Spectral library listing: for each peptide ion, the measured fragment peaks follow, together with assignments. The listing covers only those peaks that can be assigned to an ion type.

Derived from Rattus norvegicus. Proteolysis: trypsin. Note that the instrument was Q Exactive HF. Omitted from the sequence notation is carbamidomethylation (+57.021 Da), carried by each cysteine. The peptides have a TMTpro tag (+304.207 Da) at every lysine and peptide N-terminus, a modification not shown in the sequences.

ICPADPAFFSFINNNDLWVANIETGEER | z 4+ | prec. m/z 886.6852
-----
120.081  39 [F immonium]
141.102  7 [int PA-CO]
159.092  24 [W immonium]
169.097  11 [int PA]
175.119  6 [y1]
229.093  3 [int NN]
235.108  3 [int FS]
284.124  18 [int PAD]
304.161  6 [y2]
316.165  7 [int PAF]
344.120  3 [int NND]
364.166  6 [int FFS-H2O]
382.176  2 [int FFS]
390.303  2 [a1]
418.298  16 [b1]
444.155  3 [int CPAD]
458.163  6 [int NNND]
490.225  6 [y4]
550.334  2 [a2]
578.329  36 [b2]
591.273  15 [y5]
675.382  3 [b3]
702.303  4 [y6-H2O]
718.424  2 [a4]
720.316  30 [y6]
746.419  20 [b4]
833.400  13 [y7]
861.445  100 [b5]
930.416  4 [y8-NH3]
947.443  28 [y8]
958.498  28 [b6]
1001.454  6 [y9-NH3]
1001.541  2 [a7]
1011.525  3 [b7-H2O]
1018.480  59 [y9]
1029.535  46 [b7]
1100.522  4 [y10-NH3]
1117.548  37 [y10]
1176.604  19 [b8]
1286.603  3 [y11-NH3]
1303.628  25 [y11]
1323.673  6 [b9]
1392.694  4 [b10-H2O]
1410.704  2 [b10]
1416.712  6 [y12]
1531.738  3 [y13]
1539.760  3 [b11-H2O]
-----
Reliability: firm

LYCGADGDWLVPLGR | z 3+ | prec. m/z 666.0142
-----
136.076  29 [Y immonium]
159.092  88 [W immonium]
175.119  12 [y1]
183.149  10 [int PL-CO]
211.144  7 [int PL]
221.642  5 [y4^2]
232.141  6 [y2]
244.093  4 [int GAD]
272.176  5 [int WL-CO]
288.083  6 [int DGD]
300.171  4 [int WL]
305.215  9 [cleaved tag]
345.225  4 [y3]
390.304  8 [a1]
404.124  4 [int CGAD]
418.299  42 [b1]
424.267  4 [y4-H2O]
425.251  12 [y4-NH3]
442.277  100 [y4]
541.346  57 [y5]
553.367  4 [a2]
581.362  32 [b2]
654.430  50 [y6]
713.399  6 [a3]
741.393  22 [b3]
798.414  33 [b4]
840.510  29 [y7]
841.454  4 [a5]
869.452  17 [b5]
955.540  6 [y8]
984.478  14 [b6]
1012.559  13 [y9]
1041.499  6 [b7]
1127.586  12 [y10]
1138.517  9 [b8-H2O]
1156.527  80 [b8]
1342.607  16 [b9]
-----
Reliability: firm

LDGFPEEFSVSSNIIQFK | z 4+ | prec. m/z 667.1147
-----
120.081  36 [F immonium]
159.113  2 [int SV-CO]
187.108  2 [int SV]
199.108  5 [int PE-CO]
202.082  3 [int SN]
227.103  14 [int PE]
242.150  3 [int IQ]
271.104  2 [int SSN-H2O]
289.114  4 [int SSN]
305.214  3 [cleaved tag]
315.165  3 [int SNI]
356.145  19 [int PEE]
390.304  1 [a1]
402.198  5 [int SSNI]
418.299  5 [b1]
451.320  31 [y1]
503.213  3 [int FPEE]
533.325  9 [b2]
590.246  2 [int PEEFS]
590.347  26 [b3]
598.388  43 [y2]
689.313  2 [int PEEFSV]
708.437  11 [y3-H2O]
709.420  43 [y3-NH3]
719.405  2 [b4-H2O]
726.447  35 [y3]
737.415  100 [b4]
834.469  3 [b5]
839.531  18 [y4]
952.615  2 [y5]
963.511  18 [b6]
1064.561  2 [a7]
1092.554  25 [b7]
1239.622  6 [b8]
1240.726  1 [y8]
1308.644  11 [b9-H2O]
1326.654  5 [b9]
1407.713  3 [b10-H2O]
1826.911  2 [b14]
-----
Reliability: firm

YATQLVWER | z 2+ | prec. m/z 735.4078
-----
158.092  1 [y1-NH3]
159.092  6 [W immonium]
175.119  16 [y1]
287.134  2 [y2-NH3]
304.161  2 [y2]
305.214  6 [cleaved tag]
414.235  1 [int ATQL]
440.283  3 [a1]
468.278  6 [b1]
473.214  4 [y3-NH3]
490.241  3 [y3]
539.315  4 [b2]
589.309  2 [y4]
622.352  1 [b3-H2O]
640.363  3 [b3]
702.395  2 [y5]
750.411  4 [b4-H2O]
768.421  14 [b4]
830.453  2 [y6]
853.511  2 [a5]
881.505  12 [b5]
931.500  4 [y7]
980.575  11 [b6]
1002.537  9 [y8]
1166.654  2 [b7]
1469.808  100 [p]
-----
Reliability: firm